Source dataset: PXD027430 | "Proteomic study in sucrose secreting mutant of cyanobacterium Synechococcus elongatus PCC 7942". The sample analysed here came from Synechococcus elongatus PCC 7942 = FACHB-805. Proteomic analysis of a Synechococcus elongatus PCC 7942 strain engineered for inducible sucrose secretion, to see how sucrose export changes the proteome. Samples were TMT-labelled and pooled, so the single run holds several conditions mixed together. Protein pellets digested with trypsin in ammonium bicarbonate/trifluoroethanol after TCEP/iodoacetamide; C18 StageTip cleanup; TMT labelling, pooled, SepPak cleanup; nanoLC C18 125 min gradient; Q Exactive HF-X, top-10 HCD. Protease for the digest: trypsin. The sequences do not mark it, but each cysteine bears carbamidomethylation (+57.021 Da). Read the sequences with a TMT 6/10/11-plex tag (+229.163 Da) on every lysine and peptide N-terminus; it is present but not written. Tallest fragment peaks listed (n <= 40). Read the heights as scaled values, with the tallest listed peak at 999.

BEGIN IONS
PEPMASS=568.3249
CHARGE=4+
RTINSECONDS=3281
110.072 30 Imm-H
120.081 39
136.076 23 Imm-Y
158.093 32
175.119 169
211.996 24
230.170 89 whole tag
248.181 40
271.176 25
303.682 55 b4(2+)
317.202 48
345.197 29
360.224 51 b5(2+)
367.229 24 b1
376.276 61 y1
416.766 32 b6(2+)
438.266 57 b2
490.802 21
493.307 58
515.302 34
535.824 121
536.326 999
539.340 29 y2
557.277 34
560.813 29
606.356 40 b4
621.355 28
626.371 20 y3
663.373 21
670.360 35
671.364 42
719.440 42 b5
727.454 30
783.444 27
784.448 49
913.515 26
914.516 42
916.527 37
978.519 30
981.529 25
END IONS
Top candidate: HAPALLALTNPTTNSYK
Estimated confidence: 90%
Modified residues: only the fixed ones
Elemental formula: C97[13C]8H170N24[15N]2O29
Theoretical neutral mass: 2269.2836 Da
Bond coverage: 8 of 16
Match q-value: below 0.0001
Order not shown by the fragments: P3-A4, A7-N14